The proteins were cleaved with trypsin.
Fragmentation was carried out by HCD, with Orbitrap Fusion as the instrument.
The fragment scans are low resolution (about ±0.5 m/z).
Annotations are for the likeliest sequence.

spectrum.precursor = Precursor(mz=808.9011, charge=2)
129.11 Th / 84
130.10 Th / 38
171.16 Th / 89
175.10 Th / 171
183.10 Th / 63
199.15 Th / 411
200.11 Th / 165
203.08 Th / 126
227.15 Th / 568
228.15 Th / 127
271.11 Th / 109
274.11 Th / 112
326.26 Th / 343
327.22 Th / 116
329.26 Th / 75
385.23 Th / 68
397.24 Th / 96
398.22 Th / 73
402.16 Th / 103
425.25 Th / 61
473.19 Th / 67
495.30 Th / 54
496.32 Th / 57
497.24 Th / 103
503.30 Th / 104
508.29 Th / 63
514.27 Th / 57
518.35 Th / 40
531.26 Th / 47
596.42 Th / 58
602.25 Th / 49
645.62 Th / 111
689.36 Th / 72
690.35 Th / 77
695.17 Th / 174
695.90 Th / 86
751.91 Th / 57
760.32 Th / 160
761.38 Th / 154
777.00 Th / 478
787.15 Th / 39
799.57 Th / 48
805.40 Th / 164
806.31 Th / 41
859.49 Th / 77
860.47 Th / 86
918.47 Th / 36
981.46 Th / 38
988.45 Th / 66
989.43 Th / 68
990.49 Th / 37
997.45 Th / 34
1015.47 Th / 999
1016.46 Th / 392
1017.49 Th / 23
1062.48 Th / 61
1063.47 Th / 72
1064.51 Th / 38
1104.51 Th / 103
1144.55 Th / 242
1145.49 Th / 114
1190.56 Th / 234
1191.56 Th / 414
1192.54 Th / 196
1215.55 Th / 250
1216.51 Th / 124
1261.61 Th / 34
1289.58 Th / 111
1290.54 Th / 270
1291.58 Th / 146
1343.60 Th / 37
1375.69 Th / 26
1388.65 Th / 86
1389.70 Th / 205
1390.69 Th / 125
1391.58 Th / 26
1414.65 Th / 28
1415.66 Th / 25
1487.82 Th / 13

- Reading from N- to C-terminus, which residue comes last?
  Arginine [R].

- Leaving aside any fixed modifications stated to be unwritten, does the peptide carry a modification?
  The answer is no.

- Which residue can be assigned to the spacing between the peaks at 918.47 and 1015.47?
  With a residue mass of 97.05, proline (P) matches the gap of 97.00.

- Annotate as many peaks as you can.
  518.35 y4; 805.40 y7 +GTE; 918.47 y8 +I; 1015.47 y9 +P; 508.29 y9++; 1144.55 y10 +E; 1215.55 y11 +A; 1343.60 y12 +Q; 203.08 b2 +MA; 274.11 b3 +A; 402.16 b4 +Q; 473.19 b5 +A; 602.25 b6 +E; 997.45 y9-H2O; 385.23 b4-NH3; 175.10 y1 or a2; 806.31 y7 isotope; 1016.46 y9 isotope; 1145.49 y10 isotope; 1216.51 y11 isotope

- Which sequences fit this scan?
  1) MAAQAEPIGTETLER (confidence 99%)

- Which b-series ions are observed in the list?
  b2, b3, b4, b5 and b6.

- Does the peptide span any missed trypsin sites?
  It has none.